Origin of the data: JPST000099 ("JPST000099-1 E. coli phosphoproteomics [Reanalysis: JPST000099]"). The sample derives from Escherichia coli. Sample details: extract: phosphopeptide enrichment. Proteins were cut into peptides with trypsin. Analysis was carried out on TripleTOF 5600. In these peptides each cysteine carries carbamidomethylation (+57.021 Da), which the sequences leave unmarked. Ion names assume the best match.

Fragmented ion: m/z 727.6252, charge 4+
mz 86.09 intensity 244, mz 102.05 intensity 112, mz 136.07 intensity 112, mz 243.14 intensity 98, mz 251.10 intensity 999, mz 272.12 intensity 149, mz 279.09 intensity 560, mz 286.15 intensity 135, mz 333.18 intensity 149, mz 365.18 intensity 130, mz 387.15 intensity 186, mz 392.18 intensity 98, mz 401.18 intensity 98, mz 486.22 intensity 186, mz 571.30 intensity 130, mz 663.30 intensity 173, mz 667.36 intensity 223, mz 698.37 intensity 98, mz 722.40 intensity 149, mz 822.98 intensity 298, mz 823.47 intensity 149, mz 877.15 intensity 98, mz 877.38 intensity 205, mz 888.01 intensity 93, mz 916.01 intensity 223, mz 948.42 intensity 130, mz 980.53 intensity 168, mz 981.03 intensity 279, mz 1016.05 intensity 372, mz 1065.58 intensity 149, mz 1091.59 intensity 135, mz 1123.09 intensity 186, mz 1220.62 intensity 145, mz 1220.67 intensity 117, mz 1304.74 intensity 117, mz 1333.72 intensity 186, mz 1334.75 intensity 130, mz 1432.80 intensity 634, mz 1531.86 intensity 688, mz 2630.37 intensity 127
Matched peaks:
333.18 → y3 +GEK
1091.59 → y9
1220.62 → y10 +E
1333.72 → y11 +L
667.36 → y11(2+)
1432.80 → y12 +V
1531.86 → y13 +V
822.98 → y14(2+) +L
916.01 → y16(2+) +GE
980.53 → y17(2+) +E
1016.05 → y18(2+) +A
1065.58 → y19(2+) +V
1123.09 → y20(2+) +D
877.15 → y24(3+)
279.09 → b2 +DY
392.18 → b3 +L
663.30 → b6 +DGV
877.38 → b8 +DV
948.42 → b9 +A
251.10 → a2
981.03 → y17(2+) isotope
Sequence: DYLDGVDVAEGELVVLENVRFNKGEK
Match probability: 99%
Modified residues: none; Chemical formula: C128H203N33O44; Monoisotopic mass: 2906.4662 Da; Mass error: +1.9 ppm; Matched intensity: 70%; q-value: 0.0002; Residues the ladder does not order: D1-Y2, D4-V6, G11-E12, N18-K23, G24-K26